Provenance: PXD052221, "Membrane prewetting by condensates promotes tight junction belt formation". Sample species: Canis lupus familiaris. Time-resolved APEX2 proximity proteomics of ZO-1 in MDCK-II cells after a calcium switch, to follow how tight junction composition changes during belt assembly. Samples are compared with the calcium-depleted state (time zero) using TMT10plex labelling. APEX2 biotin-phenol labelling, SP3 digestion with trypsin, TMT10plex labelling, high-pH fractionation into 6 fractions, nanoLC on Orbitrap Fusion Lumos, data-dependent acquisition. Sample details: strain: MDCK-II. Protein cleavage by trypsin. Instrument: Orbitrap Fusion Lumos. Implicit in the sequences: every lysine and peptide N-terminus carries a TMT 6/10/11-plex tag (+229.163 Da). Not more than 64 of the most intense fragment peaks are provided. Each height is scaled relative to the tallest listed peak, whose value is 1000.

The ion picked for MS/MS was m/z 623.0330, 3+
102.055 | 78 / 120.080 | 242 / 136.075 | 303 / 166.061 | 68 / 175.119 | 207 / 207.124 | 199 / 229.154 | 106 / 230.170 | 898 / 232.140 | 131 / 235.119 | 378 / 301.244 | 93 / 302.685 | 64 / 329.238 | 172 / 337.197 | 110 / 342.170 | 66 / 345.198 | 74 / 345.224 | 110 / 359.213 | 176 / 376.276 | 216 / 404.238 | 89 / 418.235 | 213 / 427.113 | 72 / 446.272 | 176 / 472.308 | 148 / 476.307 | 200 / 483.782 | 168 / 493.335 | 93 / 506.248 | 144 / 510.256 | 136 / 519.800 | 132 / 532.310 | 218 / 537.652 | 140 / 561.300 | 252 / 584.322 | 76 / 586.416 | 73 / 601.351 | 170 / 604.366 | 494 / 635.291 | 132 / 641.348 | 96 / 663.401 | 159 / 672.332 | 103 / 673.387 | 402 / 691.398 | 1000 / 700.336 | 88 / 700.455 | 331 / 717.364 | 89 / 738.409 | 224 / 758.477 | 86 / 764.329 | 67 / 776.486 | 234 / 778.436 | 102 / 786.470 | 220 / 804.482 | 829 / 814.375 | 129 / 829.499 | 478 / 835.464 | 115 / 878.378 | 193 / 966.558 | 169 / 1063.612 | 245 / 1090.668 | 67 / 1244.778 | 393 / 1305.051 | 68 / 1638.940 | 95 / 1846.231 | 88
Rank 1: VFQSLPHENKPL
How sure: confident, 99%
Modifications: only the fixed ones | Chemical formula: C81[13C]8H141N19[15N]2O22 | Calculated mass: 1866.0769 Da | Mass error: +0.1 ppm | Share of listed intensity explained: 66% | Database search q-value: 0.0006 | Species: Canis lupus | Measured neutral mass: 1866.077 Da | Specificity: one end was not made by the enzyme
Identified fragments: 102.055 -> E immonium | 120.080 -> F immonium | 207.124 -> internal PH-CO | 229.154 -> y2 | 230.170 -> tag ion | 235.119 -> internal PH | 301.244 -> a1 | 329.238 -> b1 | 472.308 -> internal NK | 476.307 -> b2 | 483.782 -> y6^2 | 519.800 -> b7^2 | 532.310 -> y7^2 | 584.322 -> b8^2 | 586.416 -> y3 | 601.351 -> internal ENK | 604.366 -> b3 | 641.348 -> b9^2 | 663.401 -> a4 | 673.387 -> b4-H2O | 691.398 -> b4 | 700.455 -> y4 | 738.409 -> internal HENK | 776.486 -> a5 | 786.470 -> b5-H2O | 804.482 -> b5 | 829.499 -> y5 | 835.464 -> internal PHENK | 966.558 -> y6 | 1063.612 -> y7 | 1638.940 -> b10